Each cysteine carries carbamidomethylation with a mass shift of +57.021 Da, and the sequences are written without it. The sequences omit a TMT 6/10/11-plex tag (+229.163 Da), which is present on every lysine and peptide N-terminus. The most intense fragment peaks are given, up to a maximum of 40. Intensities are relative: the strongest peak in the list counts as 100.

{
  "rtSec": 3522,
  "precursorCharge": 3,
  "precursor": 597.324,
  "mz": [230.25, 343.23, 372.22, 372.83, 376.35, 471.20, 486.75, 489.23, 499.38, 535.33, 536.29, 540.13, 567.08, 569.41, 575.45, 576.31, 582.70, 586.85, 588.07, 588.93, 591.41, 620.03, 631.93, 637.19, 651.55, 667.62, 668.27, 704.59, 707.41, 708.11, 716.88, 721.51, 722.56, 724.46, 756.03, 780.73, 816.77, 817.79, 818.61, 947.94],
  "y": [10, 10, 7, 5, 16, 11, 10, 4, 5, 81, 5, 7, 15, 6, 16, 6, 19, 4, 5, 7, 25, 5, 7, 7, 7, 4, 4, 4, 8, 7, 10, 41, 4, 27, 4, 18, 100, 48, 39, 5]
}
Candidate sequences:
#1 LLASCSADMTIK with a sodium ion in place of a proton (+21.982 Da); the site is not settled, 0.90
Measured neutral mass: 1788.950 Da
Annotation: y1 (376.35), y2 (489.23), y4 (721.51), y8²⁺ (588.93), y11²⁺ (724.46), b1 (343.23), b8²⁺ (535.33), b10²⁺ (651.55), b11²⁺ (708.11), a3 (499.38), prec-H2O³⁺ (591.41), y4 13C (722.56)

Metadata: Organisms in this study: Homo sapiens and Mus musculus. Sample conditions: material: sorted blood reticulocytes; method: TMT multiplexed, SPS-MS3 with FAIMS; fraction: BPRP fraction 02. Digestion enzyme: trypsin. Method used for fragmentation: CID. Fragment m/z values are accurate only to about 0.5.